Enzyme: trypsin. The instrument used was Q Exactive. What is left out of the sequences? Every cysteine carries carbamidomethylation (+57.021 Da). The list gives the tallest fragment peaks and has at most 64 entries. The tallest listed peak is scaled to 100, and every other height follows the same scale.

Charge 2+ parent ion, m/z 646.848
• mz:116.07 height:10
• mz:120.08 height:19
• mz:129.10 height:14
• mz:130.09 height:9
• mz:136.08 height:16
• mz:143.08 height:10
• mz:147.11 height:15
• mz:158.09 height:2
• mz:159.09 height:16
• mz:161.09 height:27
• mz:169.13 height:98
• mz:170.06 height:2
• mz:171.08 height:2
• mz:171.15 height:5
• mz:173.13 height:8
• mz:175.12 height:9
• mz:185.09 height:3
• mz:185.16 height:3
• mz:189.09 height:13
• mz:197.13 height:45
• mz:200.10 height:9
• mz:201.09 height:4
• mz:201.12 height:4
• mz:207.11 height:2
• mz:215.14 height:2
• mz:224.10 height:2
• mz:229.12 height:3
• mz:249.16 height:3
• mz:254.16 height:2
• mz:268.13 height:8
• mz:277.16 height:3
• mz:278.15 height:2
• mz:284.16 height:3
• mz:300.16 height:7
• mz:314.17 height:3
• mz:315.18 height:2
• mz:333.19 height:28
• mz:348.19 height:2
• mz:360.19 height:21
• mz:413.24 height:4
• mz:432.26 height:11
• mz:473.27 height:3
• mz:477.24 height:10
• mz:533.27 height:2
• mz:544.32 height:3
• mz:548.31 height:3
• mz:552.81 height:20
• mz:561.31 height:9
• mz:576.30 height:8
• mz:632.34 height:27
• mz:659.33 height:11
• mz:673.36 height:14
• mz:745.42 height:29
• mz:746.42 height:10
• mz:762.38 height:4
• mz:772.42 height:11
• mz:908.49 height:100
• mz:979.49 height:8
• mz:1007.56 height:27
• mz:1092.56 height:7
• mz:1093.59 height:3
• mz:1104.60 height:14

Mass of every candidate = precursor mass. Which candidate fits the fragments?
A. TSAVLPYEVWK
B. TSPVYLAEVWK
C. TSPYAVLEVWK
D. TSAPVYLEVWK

(B)

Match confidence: high, 99%
Fragment matches: [(129.10, "y1-H2O"), (130.09, "y1-NH3"), (136.08, "Y immonium"), (147.11, "y1"), (159.09, "W immonium"), (161.09, "a2"), (169.13, "internal-PV-CO"), (171.08, "b2-H2O"), (185.09, "internal-SP"), (189.09, "b2"), (197.13, "internal-PV"), (201.09, "internal-AE"), (201.12, "internal-EV-CO"), (229.12, "internal-EV"), (268.13, "b3-H2O"), (284.16, "internal-SPV"), (300.16, "internal-AEV"), (314.17, "internal-LAE"), (315.18, "y2-H2O"), (333.19, "y2"), (348.19, "internal-YLA"), (360.19, "internal-PVY"), (413.24, "internal-LAEV"), (432.26, "y3"), (477.24, "internal-YLAE"), (544.32, "internal-PVYLA"), (552.81, "y9^2"), (561.31, "y4"), (632.34, "y5"), (673.36, "internal-PVYLAE"), (745.42, "y6"), (908.49, "y7"), (1007.56, "y8"), (1104.60, "y9")]